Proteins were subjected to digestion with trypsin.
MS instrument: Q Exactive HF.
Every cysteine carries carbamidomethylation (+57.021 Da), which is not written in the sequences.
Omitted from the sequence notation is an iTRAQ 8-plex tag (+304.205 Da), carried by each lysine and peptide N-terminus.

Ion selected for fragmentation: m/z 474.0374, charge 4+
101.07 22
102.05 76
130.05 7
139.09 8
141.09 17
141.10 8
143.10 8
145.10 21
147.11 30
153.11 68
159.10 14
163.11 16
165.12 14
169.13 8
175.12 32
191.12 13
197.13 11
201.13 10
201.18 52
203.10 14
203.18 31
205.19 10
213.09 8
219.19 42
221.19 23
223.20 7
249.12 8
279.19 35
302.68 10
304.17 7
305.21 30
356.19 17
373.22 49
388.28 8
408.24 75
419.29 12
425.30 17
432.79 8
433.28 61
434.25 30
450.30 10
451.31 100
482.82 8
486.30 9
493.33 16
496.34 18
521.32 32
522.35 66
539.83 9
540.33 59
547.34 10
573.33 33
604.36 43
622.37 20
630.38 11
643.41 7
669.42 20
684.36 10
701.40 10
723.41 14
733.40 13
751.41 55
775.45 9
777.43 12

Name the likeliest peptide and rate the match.
#1 QKVDLQSLPTR - 99%

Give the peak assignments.
433.28 b2^2; 540.33 b4^2; 373.22 y3; 573.33 y5; 175.12 y1; 101.07 immonium Q; 356.19 y3-NH3; 701.40 y6; 684.36 y6-NH3; 486.30 y4; 482.82 b3^2

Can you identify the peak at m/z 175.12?
The identity of the m/z 175.12 peak is y1: the last residue (R), charge 1+.